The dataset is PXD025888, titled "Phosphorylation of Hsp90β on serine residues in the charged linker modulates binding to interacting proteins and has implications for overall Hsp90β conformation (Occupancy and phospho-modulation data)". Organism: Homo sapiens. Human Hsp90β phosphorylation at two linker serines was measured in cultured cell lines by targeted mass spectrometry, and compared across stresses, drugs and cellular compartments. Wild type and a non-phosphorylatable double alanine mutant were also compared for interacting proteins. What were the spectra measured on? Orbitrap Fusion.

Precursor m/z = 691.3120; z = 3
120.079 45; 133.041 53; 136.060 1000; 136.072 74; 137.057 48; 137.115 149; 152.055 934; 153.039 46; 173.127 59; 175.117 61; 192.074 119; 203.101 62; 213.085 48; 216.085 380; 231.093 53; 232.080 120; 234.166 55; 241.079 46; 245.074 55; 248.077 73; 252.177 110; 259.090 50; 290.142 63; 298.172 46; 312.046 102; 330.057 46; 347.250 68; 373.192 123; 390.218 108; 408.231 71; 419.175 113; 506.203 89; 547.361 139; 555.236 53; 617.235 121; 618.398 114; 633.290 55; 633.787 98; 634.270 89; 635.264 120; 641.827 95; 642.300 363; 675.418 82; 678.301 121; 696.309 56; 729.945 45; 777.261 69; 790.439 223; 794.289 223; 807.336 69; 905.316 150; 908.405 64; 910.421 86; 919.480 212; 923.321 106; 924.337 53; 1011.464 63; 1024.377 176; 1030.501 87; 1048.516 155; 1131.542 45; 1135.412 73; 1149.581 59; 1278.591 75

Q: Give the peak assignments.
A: 252.177 = y2 +PK[Label:13C(6)15N(2)], 419.175 = y3 +S[Phospho], 506.203 = y4 +S, 634.270 = y5 +Q, 794.289 = y6 +C[Carbamidomethyl], 923.321 = y7 +E, 1024.377 = y8 +T, 234.166 = b2 +K[Label:13C(6)15N(2)]P, 347.250 = b3 +L, 547.361 = b5 +SL, 618.398 = b6 +A, 675.418 = b7 +G, 790.439 = b8 +D, 919.480 = b9 +E, 1048.516 = b10 +E, 1149.581 = b11 +T, 1278.591 = b12 +E, 137.115 = y1-18, 408.231 = y4-98, 617.235 = y5-17, 696.309 = y6-98, 777.261 = y6-17, 905.316 = y7-18, 1135.412 = y9-18, 1030.501 = b10-18, 1131.542 = b11-18, 910.421 = b17-98^2+, 298.172 = internal-PLS, 133.041 = immonium C(cam), 924.337 = y7 M+1

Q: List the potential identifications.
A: K[Label:13C(6)15N(2)]PLSLAGDEETEC[Carbamidomethyl]QSS[Phospho]PK[Label:13C(6)15N(2)] - fairly confident

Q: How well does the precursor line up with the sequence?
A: Against the calculated m/z of 691.3123, the error is -0.5 ppm.

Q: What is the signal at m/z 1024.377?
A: The annotation at m/z 1024.377 is y8, which stands for the last 8 residues (TECQSSPK), charge 1+.